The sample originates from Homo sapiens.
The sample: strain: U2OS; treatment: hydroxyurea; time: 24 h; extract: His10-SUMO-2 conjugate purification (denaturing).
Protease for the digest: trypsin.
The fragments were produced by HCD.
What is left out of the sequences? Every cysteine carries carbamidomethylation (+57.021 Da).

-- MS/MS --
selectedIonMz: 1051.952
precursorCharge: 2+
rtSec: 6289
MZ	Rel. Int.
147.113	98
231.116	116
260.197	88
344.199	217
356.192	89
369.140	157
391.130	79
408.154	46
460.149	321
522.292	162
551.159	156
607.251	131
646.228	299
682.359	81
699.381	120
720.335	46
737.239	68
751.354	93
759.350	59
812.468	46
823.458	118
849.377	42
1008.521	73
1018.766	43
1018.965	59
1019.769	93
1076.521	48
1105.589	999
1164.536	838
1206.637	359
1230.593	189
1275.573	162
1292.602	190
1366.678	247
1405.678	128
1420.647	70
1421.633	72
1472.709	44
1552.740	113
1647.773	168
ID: [Acetyl]-STCCWCTPGGASTIDFLK
How sure: firm, 99%
Lower-ranked matches: none in contention
Elemental formula: C89H135N23O30S3
Calculated mass: 2101.8907 Da
Bond coverage: 9 of 17
Organism: Homo sapiens
Precursor neutral mass: 2101.889 Da
Order not shown by the fragments: S1-C3, P8-A11, S12-I14, D15-F16
Matched peaks:
y1	147.113
y2	260.197
b3	391.130
y4	522.292
b4	551.159
b5	737.239
y7	823.458
y11	1105.589
y12	1206.637
y13	1366.678
y14	1552.740